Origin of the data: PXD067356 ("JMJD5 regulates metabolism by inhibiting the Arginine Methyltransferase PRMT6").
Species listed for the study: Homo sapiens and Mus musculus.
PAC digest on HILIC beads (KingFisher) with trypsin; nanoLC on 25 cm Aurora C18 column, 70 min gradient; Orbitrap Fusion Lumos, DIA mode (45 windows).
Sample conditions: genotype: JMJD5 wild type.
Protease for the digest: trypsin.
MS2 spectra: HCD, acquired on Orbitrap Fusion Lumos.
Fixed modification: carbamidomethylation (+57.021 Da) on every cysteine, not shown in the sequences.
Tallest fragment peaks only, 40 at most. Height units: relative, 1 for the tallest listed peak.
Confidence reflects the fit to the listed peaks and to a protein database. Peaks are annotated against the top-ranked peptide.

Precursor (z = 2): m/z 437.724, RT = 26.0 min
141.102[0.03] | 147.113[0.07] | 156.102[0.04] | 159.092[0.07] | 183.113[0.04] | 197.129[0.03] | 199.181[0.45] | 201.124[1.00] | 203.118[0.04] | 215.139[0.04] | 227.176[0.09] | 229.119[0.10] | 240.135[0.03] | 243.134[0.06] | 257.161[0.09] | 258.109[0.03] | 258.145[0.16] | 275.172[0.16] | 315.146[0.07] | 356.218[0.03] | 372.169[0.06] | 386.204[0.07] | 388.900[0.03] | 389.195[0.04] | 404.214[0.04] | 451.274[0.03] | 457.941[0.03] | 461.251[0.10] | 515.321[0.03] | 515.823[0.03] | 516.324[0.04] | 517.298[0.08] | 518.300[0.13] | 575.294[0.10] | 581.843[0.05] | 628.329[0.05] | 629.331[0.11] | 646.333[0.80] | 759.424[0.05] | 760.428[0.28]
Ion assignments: 147.11 -> y1, 159.09 -> W immonium, 201.12 -> a2, 229.12 -> b2, 257.16 -> y2-H2O, 258.15 -> y2-NH3, 275.17 -> y2, 315.15 -> internal WQ, 372.17 -> internal ANW, 461.25 -> y3, 575.29 -> y4, 646.33 -> y5
Suggested sequence: DIANWQK
Reliability: confident
Calculated mass: 873.4345 Da
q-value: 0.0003
Protein match: Pre-mRNA-processing factor 6 (PRPF6, O94906)
Protein's organism: Homo sapiens
Stretches of unproven order: D1-I2